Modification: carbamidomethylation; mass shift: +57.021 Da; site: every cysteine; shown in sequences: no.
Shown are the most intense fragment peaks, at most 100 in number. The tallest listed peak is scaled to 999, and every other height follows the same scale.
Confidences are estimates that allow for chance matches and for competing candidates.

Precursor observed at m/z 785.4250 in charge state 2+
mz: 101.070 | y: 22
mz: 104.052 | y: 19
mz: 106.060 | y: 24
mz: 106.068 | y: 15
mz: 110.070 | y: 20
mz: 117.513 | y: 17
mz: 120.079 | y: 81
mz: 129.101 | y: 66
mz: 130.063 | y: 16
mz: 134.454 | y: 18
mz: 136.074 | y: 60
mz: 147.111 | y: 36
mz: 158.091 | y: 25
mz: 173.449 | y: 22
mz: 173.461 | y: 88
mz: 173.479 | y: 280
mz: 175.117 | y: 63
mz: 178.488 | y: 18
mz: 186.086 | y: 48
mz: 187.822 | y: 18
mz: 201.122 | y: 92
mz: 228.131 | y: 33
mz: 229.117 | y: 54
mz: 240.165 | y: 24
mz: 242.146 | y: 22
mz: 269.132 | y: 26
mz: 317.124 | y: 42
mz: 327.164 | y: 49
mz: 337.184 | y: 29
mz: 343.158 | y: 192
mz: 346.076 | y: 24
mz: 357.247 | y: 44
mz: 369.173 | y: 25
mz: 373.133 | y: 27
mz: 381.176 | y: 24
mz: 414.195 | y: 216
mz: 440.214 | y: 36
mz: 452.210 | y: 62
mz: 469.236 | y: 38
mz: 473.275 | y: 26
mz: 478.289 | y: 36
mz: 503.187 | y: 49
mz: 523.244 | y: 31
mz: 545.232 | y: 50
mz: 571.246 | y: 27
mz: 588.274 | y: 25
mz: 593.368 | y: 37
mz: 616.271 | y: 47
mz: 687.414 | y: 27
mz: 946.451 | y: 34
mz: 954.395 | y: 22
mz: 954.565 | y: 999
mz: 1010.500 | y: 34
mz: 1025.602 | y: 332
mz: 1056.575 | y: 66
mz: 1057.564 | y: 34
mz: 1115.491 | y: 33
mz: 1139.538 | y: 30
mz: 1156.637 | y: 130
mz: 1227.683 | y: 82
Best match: DLNAMAPGLTIQAVR
Est. probability: 0.99
Close rivals: none
Precursor mass error: +0.6 ppm; Intensity explained: 61%; Cleavages seen: 8 of 14; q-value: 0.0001; Neutral mass: 1568.835 Da
Marked peaks: 101.07 = immonium Q | 104.05 = immonium M | 158.09 = y1-17 | 175.12 = y1 | 186.09 = internal NA | 201.12 = a2 | 228.13 = internal LN | 229.12 = b2 | 242.15 = internal IQ | 317.12 = internal NAM | 343.16 = b3 | 414.20 = b4 | 473.28 = y4 | 545.23 = b5 | 588.27 = a6 | 616.27 = b6 | 687.41 = y6 | 954.57 = y9 | 1025.60 = y10 | 1156.64 = y11 | 1227.68 = y12

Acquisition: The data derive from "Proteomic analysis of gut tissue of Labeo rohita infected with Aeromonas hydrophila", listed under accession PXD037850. The sample was prepared from Labeo rohita. The sample: material: intestine tissue; treatment: vehicle (PBS injection); time: 48 hours post infection. Digest: trypsin. Acquired on Orbitrap Fusion with HCD.